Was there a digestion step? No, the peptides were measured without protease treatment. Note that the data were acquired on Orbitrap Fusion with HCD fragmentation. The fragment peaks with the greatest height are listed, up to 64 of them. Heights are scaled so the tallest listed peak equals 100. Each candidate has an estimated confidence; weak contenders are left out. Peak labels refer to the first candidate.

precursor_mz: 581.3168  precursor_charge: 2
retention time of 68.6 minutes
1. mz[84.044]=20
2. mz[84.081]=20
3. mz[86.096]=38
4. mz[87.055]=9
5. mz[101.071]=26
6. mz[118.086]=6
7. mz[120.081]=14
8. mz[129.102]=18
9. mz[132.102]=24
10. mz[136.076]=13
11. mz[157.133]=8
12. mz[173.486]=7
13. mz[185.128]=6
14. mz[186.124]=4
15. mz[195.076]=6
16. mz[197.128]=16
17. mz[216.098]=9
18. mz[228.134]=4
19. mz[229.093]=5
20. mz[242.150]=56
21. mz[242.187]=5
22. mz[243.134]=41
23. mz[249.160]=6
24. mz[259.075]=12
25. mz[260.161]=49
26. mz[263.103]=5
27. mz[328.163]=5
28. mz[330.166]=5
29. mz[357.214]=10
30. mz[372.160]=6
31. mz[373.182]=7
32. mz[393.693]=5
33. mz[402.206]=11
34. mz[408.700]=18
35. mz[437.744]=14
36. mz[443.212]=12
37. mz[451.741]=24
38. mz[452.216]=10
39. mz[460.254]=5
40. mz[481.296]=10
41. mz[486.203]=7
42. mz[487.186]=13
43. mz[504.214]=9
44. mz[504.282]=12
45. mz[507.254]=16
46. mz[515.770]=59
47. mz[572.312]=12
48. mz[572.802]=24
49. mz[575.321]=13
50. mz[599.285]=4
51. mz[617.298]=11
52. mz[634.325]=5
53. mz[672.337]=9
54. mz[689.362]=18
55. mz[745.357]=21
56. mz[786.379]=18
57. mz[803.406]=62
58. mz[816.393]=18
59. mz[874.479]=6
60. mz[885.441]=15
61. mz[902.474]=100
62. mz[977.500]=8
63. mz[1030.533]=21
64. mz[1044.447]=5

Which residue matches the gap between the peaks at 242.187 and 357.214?
Gap 115.027: aspartate (D), residue mass 115.027.

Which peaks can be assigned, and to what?
m/z 902.474: b8
m/z 803.406: b7
m/z 515.770: b9(2+)
m/z 242.150: y2-H2O
m/z 260.161: y2
m/z 243.134: y2-NH3
m/z 86.096: imm L/I
m/z 101.071: imm Q
m/z 572.802: prec-NH3(2+)
m/z 451.741: b8(2+)
m/z 132.102: y1
m/z 1030.533: b9
m/z 84.044: imm Q-NH3
m/z 84.081: imm K-NH3
m/z 786.379: b7-NH3
m/z 689.362: b6
m/z 507.254: b9-NH3(2+)
m/z 885.441: b8-NH3
m/z 120.081: imm F
m/z 575.321: b5
m/z 504.282: b4
m/z 572.312: prec-H2O(2+)
m/z 402.206: b7(2+)
m/z 357.214: b3
m/z 87.055: imm N
m/z 672.337: b6-NH3
m/z 874.479: a8
m/z 328.163: int. NNV
m/z 393.693: b7-NH3(2+)
m/z 229.093: int. NN
m/z 242.187: b2
m/z 263.103: int. DF
m/z 228.134: int. VQ

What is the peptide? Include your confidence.
KLDFANNVQL, probability 99%
Probably mixed in: QM(+15.99)LDIQASQL [z=2] - b4 504.214, b5 617.298, b6 745.357, b7 816.393